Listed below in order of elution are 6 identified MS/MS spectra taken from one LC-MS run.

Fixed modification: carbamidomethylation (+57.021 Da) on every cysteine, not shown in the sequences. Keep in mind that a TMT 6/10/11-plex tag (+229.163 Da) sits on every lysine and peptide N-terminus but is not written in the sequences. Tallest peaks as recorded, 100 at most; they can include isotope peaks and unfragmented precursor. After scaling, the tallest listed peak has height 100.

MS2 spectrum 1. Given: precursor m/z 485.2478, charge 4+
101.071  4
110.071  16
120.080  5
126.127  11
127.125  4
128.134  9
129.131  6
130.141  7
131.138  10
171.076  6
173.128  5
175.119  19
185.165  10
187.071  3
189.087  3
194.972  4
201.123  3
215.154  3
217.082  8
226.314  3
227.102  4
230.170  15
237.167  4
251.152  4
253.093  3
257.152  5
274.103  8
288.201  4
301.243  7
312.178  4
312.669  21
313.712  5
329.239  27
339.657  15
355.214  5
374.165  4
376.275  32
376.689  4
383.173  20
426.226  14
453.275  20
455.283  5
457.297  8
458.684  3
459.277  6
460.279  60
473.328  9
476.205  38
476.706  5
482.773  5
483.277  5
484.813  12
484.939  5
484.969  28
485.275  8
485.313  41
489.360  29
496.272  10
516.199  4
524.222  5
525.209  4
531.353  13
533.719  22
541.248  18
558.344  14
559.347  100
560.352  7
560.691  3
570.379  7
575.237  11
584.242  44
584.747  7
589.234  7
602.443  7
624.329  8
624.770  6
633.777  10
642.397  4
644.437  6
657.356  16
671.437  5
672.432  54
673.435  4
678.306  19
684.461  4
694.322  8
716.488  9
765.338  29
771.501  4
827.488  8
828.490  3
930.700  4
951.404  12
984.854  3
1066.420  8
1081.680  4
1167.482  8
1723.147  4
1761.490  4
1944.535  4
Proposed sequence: VMVIVTDGESHDNHR (confidence 99%)
Molecular formula: C78[13C]4H133N24[15N]O27S
Taxon: Felis catus
Residues the ladder does not order: G8-E9, D12-N13
Interpreted peaks:
* 175.119 = y1
* 312.178 = y2
* 541.248 = y4
* 678.306 = y5
* 339.657 = y5++
* 765.338 = y6
* 383.173 = y6++
* 951.404 = y8
* 476.205 = y8++
* 1066.420 = y9
* 533.719 = y9++
* 1167.482 = y10
* 584.242 = y10++
* 633.777 = y11++
* 329.239 = b1
* 460.279 = b2
* 559.347 = b3
* 672.432 = b4
* 771.501 = b5
* 524.222 = y4-NH3
* 374.165 = y6-H2O++
* 525.209 = y9-NH3++
* 575.237 = y10-H2O++
* 624.770 = y11-H2O++
* 301.243 = a1
* 531.353 = a3
* 644.437 = a4
* 173.128 = internal VT-CO
* 187.071 = internal GE
* 189.087 = internal TD-CO
* 201.123 = internal VT
* 217.082 = internal TD
* 253.093 = internal HD
* 274.103 = internal TDG
* 110.071 = imm(H)
* 230.170 = tag ion
* 126.127 = tag reporter
* 127.125 = tag reporter
* 128.134 = tag reporter
* 129.131 = tag reporter
* 130.141 = tag reporter
* 131.138 = tag reporter
* 476.706 = y8++ isotope
* 560.352 = b3 isotope
* 584.747 = y10++ isotope
* 673.435 = b4 isotope

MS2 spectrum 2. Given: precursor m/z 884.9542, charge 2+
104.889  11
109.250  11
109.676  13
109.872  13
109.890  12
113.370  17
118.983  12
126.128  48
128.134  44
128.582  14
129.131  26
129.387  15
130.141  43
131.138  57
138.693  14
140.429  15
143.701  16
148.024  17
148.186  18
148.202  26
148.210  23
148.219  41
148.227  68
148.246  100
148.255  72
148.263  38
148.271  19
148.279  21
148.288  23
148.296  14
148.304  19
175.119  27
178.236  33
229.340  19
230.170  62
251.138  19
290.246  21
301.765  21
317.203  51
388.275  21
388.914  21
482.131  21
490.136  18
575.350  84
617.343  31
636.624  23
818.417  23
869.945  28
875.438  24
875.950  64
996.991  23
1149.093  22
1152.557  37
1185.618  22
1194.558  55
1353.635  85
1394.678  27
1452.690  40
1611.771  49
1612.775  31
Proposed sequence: SVGGSGGSGFGDSLVTR (confidence 99%)
Molecular formula: C71[13C]4H122N21[15N]O27
Taxon: Felis catus
Residues the ladder does not order: G3-S5, G6-S8, F10-D12, S13-L14, V15-T16
Interpreted peaks:
* 175.119 = y1
* 575.350 = y5
* 1152.557 = y12
* 1353.635 = y15
* 1452.690 = y16
* 317.203 = b1
* 617.343 = b5
* 818.417 = b8
* 875.438 = b9
* 1194.558 = b12
* 1394.678 = b14
* 388.275 = a2
* 875.950 = parent-H2O++
* 230.170 = tag ion
* 126.128 = tag reporter
* 128.134 = tag reporter
* 129.131 = tag reporter
* 130.141 = tag reporter
* 131.138 = tag reporter

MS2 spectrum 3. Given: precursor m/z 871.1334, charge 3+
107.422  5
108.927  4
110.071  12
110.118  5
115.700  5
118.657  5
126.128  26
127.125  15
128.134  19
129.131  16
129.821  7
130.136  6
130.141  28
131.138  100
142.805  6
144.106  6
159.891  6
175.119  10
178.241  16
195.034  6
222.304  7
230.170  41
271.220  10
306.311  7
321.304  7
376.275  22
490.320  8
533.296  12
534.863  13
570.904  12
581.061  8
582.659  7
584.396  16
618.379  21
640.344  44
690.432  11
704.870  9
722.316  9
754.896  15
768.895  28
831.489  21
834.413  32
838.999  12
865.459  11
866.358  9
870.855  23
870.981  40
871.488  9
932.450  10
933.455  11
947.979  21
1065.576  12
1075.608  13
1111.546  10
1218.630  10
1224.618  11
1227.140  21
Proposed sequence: MSMKEVDEQMLNVQNK (confidence 99%)
Molecular formula: C102[13C]12H194N25[15N]3O34S3
Residues the ladder does not order: M1-E5, V6-D7
Interpreted peaks:
* 376.275 = y1
* 490.320 = y2
* 618.379 = y3
* 831.489 = y5
* 1075.608 = y7
* 1065.576 = b5
* 533.296 = b5++
* 640.344 = b7++
* 704.870 = b8++
* 768.895 = b9++
* 834.413 = b10++
* 947.979 = b12++
* 865.459 = parent-NH3+++
* 230.170 = tag ion
* 126.128 = tag reporter
* 127.125 = tag reporter
* 128.134 = tag reporter
* 129.131 = tag reporter
* 130.136 = tag reporter
* 130.141 = tag reporter
* 131.138 = tag reporter

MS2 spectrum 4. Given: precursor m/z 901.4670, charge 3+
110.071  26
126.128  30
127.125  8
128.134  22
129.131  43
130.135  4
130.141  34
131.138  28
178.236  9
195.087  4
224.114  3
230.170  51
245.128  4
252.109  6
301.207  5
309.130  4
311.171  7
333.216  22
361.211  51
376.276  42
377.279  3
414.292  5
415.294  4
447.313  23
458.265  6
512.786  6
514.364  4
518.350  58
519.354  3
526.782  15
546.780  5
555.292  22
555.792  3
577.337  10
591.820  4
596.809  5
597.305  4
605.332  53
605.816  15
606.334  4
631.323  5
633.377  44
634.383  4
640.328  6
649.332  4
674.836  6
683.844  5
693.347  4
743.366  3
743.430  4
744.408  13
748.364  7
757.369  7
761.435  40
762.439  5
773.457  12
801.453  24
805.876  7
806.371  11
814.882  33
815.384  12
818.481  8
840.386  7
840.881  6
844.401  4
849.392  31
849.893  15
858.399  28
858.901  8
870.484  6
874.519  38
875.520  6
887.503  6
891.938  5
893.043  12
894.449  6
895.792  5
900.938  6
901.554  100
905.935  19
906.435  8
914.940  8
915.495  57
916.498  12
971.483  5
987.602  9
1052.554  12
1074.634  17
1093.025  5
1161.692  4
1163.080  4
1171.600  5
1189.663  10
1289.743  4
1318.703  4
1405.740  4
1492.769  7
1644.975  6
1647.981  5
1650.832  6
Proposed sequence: MPFPVNHGTSSEDSLLQDAAK (confidence 99%)
Molecular formula: C112[13C]8H190N28[15N]2O38S
Taxon: Felis catus
Residues the ladder does not order: P4-V5
Interpreted peaks:
* 376.276 = y1
* 447.313 = y2
* 518.350 = y3
* 633.377 = y4
* 761.435 = y5
* 874.519 = y6
* 987.602 = y7
* 1074.634 = y8
* 1189.663 = y9
* 1318.703 = y10
* 1405.740 = y11
* 1492.769 = y12
* 1650.832 = y14
* 894.449 = y15++
* 1171.600 = y20++
* 361.211 = b1
* 458.265 = b2
* 605.332 = b3
* 801.453 = b5
* 915.495 = b6
* 1052.554 = b7
* 526.782 = b7++
* 555.292 = b8++
* 605.816 = b9++
* 649.332 = b10++
* 757.369 = b12++
* 814.882 = b13++
* 858.399 = b14++
* 914.940 = b15++
* 971.483 = b16++
* 1093.025 = b18++
* 743.430 = y5-H2O
* 744.408 = y5-NH3
* 1163.080 = y20-NH3++
* 546.780 = b8-NH3++
* 596.809 = b9-H2O++
* 640.328 = b10-H2O++
* 683.844 = b11-H2O++
* 748.364 = b12-H2O++
* 805.876 = b13-H2O++
* 806.371 = b13-NH3++
* 849.392 = b14-H2O++
* 905.935 = b15-H2O++
* 333.216 = a1
* 577.337 = a3
* 773.457 = a5
* 887.503 = a6
* 895.792 = parent-NH3+++
* 195.087 = internal HG
* 224.114 = internal NH-CO
* 245.128 = internal PF
* 252.109 = internal NH
* 309.130 = internal NHG
* 311.171 = internal PVN
* 110.071 = imm(H)
* 230.170 = tag ion
* 126.128 = tag reporter
* 127.125 = tag reporter
* 128.134 = tag reporter
* 129.131 = tag reporter
* 130.135 = tag reporter
* 130.141 = tag reporter
* 131.138 = tag reporter
* 377.279 = y1 isotope
* 519.354 = y3 isotope
* 555.792 = b8++ isotope
* 597.305 = b9-H2O++ isotope
* 606.334 = b3 isotope
* 634.383 = y4 isotope
* 762.439 = y5 isotope
* 815.384 = b13++ isotope
* 849.893 = b14-H2O++ isotope
* 858.901 = b14++ isotope
* 875.520 = y6 isotope
* 906.435 = b15-H2O++ isotope
* 916.498 = b6 isotope

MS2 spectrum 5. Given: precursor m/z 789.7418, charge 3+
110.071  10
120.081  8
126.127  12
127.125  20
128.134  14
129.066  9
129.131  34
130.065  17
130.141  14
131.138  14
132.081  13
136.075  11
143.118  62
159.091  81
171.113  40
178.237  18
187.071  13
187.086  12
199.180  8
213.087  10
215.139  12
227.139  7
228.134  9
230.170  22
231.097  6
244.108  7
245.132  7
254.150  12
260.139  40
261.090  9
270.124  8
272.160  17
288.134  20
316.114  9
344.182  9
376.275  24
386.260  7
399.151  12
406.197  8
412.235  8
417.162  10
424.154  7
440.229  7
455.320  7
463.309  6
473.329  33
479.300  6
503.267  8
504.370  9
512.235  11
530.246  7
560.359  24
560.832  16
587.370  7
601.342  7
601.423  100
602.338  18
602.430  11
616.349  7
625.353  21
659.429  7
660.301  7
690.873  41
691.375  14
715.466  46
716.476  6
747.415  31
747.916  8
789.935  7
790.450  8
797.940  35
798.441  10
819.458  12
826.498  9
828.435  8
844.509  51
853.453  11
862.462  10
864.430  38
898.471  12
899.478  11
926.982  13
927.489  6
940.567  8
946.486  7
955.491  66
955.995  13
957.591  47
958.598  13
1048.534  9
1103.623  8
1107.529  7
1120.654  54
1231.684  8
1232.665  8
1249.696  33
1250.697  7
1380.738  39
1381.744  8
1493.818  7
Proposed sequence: ASDVFDWGSSGPLCVSPK (confidence 99%)
Molecular formula: C100[13C]8H165N23[15N]2O32S
Taxon: Felis catus
Residues the ladder does not order: A1-D3, F5-D6, W7-G8, S9-L13
Interpreted peaks:
* 376.275 = y1
* 473.329 = y2
* 560.359 = y3
* 659.429 = y4
* 819.458 = y5
* 503.267 = b3
* 602.338 = b4
* 864.430 = b6
* 1107.529 = b8
* 455.320 = y2-H2O
* 120.081 = imm(F)
* 159.091 = imm(W)
* 230.170 = tag ion
* 126.127 = tag reporter
* 127.125 = tag reporter
* 128.134 = tag reporter
* 129.131 = tag reporter
* 130.141 = tag reporter
* 131.138 = tag reporter

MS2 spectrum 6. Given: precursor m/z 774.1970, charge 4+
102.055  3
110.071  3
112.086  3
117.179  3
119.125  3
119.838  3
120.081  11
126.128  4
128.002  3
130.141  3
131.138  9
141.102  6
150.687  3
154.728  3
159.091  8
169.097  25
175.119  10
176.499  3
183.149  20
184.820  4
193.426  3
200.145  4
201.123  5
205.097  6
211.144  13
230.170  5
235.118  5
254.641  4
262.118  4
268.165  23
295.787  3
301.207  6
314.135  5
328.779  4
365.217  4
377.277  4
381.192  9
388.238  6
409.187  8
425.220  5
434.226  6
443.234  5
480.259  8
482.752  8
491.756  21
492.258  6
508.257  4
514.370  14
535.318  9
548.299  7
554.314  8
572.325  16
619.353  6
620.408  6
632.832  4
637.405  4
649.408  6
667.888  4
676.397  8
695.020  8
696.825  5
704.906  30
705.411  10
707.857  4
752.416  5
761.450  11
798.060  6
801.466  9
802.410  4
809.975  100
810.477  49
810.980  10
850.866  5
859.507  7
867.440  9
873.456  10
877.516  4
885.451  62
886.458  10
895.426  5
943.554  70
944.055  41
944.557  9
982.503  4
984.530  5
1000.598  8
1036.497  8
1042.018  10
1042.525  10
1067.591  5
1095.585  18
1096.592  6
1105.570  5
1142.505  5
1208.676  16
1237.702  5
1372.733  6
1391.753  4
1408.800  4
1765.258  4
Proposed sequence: ASPSPTDPIIPAVPIGPPPAGFRDILLR (confidence 99%)
Molecular formula: C141[13C]4H234N35[15N]O38
Taxon: Felis catus
Residues the ladder does not order: P3-S4, P5-D7, P11-A12, P17-D24
Interpreted peaks:
* 175.119 = y1
* 514.370 = y4
* 676.397 = y12++
* 1408.800 = y13
* 704.906 = y13++
* 761.450 = y14++
* 809.975 = y15++
* 859.507 = y16++
* 943.554 = y18++
* 301.207 = b1
* 388.238 = b2
* 572.325 = b4
* 885.451 = b7
* 982.503 = b8
* 1095.585 = b9
* 1208.676 = b10
* 1237.702 = y11-NH3
* 619.353 = y11-NH3++
* 667.888 = y12-NH3++
* 801.466 = y15-NH3++
* 554.314 = b4-H2O
* 752.416 = b6-H2O
* 867.440 = b7-H2O
* 1067.591 = a9
* 141.102 = internal PA-CO
* 169.097 = internal PA
* 183.149 = internal PI-CO
* 205.097 = internal GF
* 211.144 = internal PI
* 268.165 = internal PAV
* 314.135 = internal PTD
* 365.217 = internal PAVP
* 112.086 = imm(R-NH3)
* 120.081 = imm(F)
* 230.170 = tag ion
* 126.128 = tag reporter
* 130.141 = tag reporter
* 131.138 = tag reporter
* 705.411 = y13++ isotope
* 810.477 = y15++ isotope
* 810.980 = y15++ 2nd isotope
* 886.458 = b7 isotope
* 944.055 = y18++ isotope
* 944.557 = y18++ 2nd isotope
* 1096.592 = b9 isotope

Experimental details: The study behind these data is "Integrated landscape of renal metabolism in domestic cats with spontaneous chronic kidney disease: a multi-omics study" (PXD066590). This sample is of Felis catus origin. Digestion protease: trypsin. The data come from Orbitrap Fusion Lumos.